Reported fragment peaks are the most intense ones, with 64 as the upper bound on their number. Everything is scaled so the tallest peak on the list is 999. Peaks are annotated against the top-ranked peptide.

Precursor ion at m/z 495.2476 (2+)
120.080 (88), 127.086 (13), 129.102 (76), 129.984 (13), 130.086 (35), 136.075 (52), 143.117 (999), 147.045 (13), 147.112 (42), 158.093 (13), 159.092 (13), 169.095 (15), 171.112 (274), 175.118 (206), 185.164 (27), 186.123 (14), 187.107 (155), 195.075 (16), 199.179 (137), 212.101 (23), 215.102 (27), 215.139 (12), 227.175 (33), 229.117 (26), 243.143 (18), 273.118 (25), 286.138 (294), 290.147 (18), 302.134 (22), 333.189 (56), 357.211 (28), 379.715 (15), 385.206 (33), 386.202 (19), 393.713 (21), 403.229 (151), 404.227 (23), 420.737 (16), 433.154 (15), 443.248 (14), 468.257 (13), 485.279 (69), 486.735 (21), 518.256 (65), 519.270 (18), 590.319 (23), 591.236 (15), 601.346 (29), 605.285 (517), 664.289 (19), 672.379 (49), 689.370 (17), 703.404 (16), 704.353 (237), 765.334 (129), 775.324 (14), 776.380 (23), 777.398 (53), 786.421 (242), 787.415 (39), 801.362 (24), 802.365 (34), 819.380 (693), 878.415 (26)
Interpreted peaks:
175.118	y1 +R
290.147	y2 +D
403.229	y3 +L
518.256	y4 +D
605.285	y5 +S
704.353	y6 +V
819.380	y7 +D
171.112	b2 +GI
286.138	b3 +D
385.206	b4 +V
158.093	y1-17
273.118	y2-17
386.202	y3-17
801.362	y7-18
143.117	a2
357.211	a4
486.735	precursor-17(2+)
169.095	int. VS-18
187.107	int. VS
215.102	int. DV
229.117	int. ID
302.134	int. DVS
Candidate: GIDVSDLDR
Estimated probability: 99%
Calculated monoisotopic mass: 988.4825 Da
Precursor error: -1.9 ppm
Explained intensity: 71%
Bonds covered: 7 of 8
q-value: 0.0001

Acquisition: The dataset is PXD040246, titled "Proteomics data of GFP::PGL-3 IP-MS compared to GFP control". Origin (species): Caenorhabditis elegans. Sample details: material: embryos; treatment: heat stress (26 °C); extract: GFP-Trap immunoprecipitation. The digestion used trypsin. Fragmentation was carried out by HCD, with Orbitrap Exploris 480 as the instrument.